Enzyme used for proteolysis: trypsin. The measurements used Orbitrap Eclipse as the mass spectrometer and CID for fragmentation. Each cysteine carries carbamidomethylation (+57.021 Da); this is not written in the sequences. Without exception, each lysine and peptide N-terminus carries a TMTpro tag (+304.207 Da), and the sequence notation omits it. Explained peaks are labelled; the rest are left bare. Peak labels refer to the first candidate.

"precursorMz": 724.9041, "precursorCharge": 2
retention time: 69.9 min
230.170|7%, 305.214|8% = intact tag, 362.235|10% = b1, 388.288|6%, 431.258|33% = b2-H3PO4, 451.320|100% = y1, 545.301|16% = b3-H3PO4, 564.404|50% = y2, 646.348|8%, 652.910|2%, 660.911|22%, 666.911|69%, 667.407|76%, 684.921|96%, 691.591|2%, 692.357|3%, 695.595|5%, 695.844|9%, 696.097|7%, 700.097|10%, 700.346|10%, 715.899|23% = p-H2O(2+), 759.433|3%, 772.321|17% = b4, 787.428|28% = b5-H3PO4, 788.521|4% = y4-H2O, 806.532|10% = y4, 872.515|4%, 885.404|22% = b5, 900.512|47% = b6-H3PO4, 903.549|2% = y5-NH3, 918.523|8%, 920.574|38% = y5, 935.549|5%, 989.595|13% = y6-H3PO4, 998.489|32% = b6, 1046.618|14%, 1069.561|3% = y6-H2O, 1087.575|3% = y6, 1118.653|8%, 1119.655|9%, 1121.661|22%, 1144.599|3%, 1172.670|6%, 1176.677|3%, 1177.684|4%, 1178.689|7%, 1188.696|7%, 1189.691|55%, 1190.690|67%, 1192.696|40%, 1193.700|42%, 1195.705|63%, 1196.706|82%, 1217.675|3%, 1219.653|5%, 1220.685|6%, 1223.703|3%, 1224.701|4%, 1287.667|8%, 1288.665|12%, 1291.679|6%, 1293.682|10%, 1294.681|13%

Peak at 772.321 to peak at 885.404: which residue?
For a gap of 113.083, the match is leucine or isoleucine (L/I), with residue mass 113.084.

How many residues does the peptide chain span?
7 residues.

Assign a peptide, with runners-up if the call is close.
GS[Phospho]NELLK (near certain, 99%)